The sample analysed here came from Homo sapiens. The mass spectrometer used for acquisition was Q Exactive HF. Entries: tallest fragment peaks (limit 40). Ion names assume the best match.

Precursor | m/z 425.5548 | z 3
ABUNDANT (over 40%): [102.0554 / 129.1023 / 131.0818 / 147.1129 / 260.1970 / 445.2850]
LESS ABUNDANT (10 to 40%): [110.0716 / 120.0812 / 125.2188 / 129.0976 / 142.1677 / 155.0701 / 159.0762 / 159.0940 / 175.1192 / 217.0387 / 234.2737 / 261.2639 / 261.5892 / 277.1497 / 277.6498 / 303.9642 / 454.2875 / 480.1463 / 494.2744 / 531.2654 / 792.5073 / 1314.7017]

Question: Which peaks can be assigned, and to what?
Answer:
y1: 147.1129
y2: 260.1970
y8++: 494.2744
b2: 159.0762
y1-H2O: 129.1023
y7-H3PO4: 792.5073
y8-H3PO4++: 445.2850
a2: 131.0818
immonium E: 102.0554

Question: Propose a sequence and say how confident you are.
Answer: SAEPPRS[Phospho]PLLK, probability 0.99

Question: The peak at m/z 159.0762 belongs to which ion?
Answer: The signal at m/z 159.0762 corresponds to b2, namely the first 2 residues (SA), charge 1+.

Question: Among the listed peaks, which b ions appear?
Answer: b2.

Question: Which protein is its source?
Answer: Microtubule-associated serine/threonine-protein kinase 4 (MAST4, O15021), residues 1432 to 1442; the same sequence is also encoded elsewhere (other genes: 2).